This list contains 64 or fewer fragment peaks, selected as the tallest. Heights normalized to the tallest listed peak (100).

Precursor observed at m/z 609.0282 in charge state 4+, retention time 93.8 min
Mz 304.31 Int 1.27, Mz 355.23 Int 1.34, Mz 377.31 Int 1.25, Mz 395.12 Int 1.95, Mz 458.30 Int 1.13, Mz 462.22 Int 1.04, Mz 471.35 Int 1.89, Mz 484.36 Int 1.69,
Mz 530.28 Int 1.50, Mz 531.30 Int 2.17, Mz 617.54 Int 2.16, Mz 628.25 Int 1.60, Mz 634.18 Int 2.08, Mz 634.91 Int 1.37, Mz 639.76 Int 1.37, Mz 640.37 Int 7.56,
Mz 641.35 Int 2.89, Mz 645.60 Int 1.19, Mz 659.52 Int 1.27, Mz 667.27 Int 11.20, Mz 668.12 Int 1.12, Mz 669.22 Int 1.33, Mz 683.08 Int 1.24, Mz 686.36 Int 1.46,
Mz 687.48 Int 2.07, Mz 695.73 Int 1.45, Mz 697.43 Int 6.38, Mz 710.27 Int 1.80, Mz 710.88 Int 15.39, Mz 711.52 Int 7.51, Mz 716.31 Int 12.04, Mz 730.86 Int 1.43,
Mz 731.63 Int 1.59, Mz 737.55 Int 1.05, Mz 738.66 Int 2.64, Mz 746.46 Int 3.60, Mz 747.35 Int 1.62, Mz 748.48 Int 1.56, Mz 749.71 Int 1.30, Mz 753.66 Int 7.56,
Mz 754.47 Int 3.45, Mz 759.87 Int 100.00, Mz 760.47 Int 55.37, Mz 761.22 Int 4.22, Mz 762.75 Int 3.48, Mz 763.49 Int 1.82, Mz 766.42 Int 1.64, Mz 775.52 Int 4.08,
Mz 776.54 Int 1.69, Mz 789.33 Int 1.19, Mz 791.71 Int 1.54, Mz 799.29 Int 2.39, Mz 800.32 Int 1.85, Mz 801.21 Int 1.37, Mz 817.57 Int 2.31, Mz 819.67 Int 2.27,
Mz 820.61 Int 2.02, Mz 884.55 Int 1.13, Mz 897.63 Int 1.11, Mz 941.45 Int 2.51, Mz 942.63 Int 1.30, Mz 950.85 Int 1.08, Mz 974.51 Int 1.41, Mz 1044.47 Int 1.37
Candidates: {"GVM(ox)MVEHGDEVYEGMIVGEHAK": "toss-up, 60%", "GVMM(ox)VEHGDEVYEGMIVGEHAK": "long shot, 30%", "GIM(ox)MVEHGDDVYEGMIVGEHAK": "long shot, 5%"}
Species: Bdellovibrio bacteriovorus
Matched peaks under the best match: {"640.37": "y6", "617.54": "y11^2+", "817.57": "y15^2+", "634.18": "y17^3+ +EH", "710.88": "y19^3+ +MV", "759.87": "y20^3+ +M(ox)", "775.52": "b14^2+", "667.27": "y18^3+ or y12^2+", "641.35": "y6 13C"}

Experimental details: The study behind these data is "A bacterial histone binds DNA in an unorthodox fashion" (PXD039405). Recorded for this sample: organism: Bdellovibrio bacteriovorus; material: cells; extract: sucrose gradient top fraction (soluble cytosolic proteins); method: LTQ Orbitrap Velos, CID, 120 min stepped gradient. The protease used was trypsin. Dissociation method: CID. Fragment m/z values are accurate only to about 0.5.